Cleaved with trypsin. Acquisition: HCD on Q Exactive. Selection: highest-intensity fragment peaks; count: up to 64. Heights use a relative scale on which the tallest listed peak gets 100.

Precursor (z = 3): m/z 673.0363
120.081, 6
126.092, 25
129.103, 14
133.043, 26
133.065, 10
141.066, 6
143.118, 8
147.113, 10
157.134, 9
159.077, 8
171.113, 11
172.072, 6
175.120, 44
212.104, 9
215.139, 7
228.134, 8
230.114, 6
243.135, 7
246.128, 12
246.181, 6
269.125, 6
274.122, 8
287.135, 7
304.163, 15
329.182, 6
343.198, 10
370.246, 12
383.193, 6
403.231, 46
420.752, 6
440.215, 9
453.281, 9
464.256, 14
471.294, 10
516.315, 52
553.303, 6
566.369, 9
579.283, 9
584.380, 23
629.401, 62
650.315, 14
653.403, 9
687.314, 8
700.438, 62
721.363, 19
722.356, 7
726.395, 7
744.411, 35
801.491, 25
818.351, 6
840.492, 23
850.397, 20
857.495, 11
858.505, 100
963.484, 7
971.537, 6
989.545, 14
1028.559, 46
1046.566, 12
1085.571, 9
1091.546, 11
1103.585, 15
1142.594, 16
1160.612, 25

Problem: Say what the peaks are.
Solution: 175.120 (y1 +R) | 304.163 (y2 +E) | 403.231 (y3 +V) | 516.315 (y4 +I) | 629.401 (y5 +L) | 700.438 (y6 +A) | 801.491 (y7 +T) | 858.505 (y8 +G) | 989.545 (y9 +M) | 1046.566 (y10 +G) | 1103.585 (y11 +G) | 1160.612 (y12 +G) | 370.246 (b4) | 471.294 (b5 +T) | 584.380 (b6 +L) | 744.411 (b7 +C(+57.02)) | 857.495 (b8 +I) | 971.537 (b10 +GG) | 1028.559 (b11 +G) | 287.135 (y2-NH3) | 840.492 (y8-H2O) | 420.752 (y8-H2O^2+) | 1085.571 (y11-H2O) | 1142.594 (y12-H2O) | 453.281 (b5-H2O) | 566.369 (b6-H2O) | 726.395 (b7-H2O) | 141.066 (int(GT-H2O)) | 143.118 (int(GL-CO)) | 159.077 (int(GT)) | 171.113 (int(GL)) | 172.072 (int(GGG)) | 212.104 (int(GTA-H2O)) | 215.139 (int(TL)) | 228.134 (int(IGG)) | 230.114 (int(GTA)) | 246.128 (int(LC(+57.02)-CO)) | 274.122 (int(LC(+57.02))) | 343.198 (int(GLAT)) | 133.043 (C(cam) immonium)

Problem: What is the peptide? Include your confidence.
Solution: KGLATLC(+57.02)IGGGMGTALIVER
Probability correct: 99%